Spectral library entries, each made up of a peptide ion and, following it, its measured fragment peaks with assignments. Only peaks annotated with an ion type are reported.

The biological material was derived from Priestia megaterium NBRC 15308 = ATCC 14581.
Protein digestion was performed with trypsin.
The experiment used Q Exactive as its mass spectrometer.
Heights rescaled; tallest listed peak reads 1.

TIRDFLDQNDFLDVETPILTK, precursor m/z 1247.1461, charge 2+
183.149   0.31 <int. PI-CO>
187.107   0.05 <int. DV-CO>
187.144   0.09 <a2>
211.144   0.30 <int. PI>
215.102   0.05 <int. DV>
215.138   0.06 <b2>
229.118   0.05 <int. LD>
248.159   0.22 <y2>
312.191   0.08 <int. TPI>
324.228   0.19 <int. PIL>
343.236   0.05 <y3-H2O>
361.244   0.28 <y3>
371.238   0.06 <b3>
376.188   0.06 <int. DFL>
425.276   0.08 <int. TPIL>
486.267   0.09 <b4>
553.368   0.04 <y5-H2O>
571.380   0.34 <y5>
672.431   0.10 <y6>
746.420   0.14 <b6>
797.388   0.07 <b13++>
861.446   1.00 <b7>
900.540   0.04 <y8>
989.502   0.04 <b8>
1218.574   0.51 <b10>
1365.628   0.04 <b11>
1450.724   0.05 <a12>
1478.731   0.10 <b12>
1575.751   0.04 <b13-H2O>
1593.759   0.45 <b13>
1821.849   0.13 <b15>
1904.898   0.06 <b16-H2O>
1905.875   0.05 <b16-NH3>
How sure: confident, 99%